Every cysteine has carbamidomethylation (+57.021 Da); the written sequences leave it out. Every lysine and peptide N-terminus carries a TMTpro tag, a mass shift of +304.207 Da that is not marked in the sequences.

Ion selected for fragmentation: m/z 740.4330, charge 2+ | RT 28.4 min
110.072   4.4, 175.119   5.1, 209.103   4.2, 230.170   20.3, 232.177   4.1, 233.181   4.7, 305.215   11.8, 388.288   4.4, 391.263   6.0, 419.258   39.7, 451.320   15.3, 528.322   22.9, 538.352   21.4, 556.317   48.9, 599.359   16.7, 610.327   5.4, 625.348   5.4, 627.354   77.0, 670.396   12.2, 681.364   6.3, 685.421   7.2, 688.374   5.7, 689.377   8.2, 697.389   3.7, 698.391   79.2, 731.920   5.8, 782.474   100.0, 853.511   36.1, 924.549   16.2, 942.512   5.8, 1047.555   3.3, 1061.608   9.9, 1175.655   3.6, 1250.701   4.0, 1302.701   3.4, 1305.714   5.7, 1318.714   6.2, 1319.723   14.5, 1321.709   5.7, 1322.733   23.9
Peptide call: NHAAPFSK
ID confidence: very high
Could also be: none in contention
Modifications: only the fixed ones | Chemical formula: C55[13C]14H108N14[15N]4O17 | Matched intensity: 81% | Cleavages seen: 7 of 7 | Residues the ladder does not order: none
Labelled peaks:
- 110.072: imm H
- 209.103: HA internal
- 305.215: intact tag
- 391.263: a1
- 419.258: b1
- 451.320: y1
- 528.322: a2
- 538.352: y2
- 556.317: b2
- 599.359: a3
- 610.327: b3-NH3
- 627.354: b3
- 670.396: a4
- 681.364: b4-NH3
- 685.421: y3
- 698.391: b4
- 731.920: precursor-NH3++
- 782.474: y4
- 853.511: y5
- 924.549: y6
- 942.512: b6
- 1061.608: y7

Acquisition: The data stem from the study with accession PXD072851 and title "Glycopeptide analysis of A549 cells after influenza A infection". Recorded for this sample: organism: Homo sapiens; influenza A virus; strain: A549; material: cells; fraction: F13. The digesting enzyme was trypsin. The fragmentation method was HCD.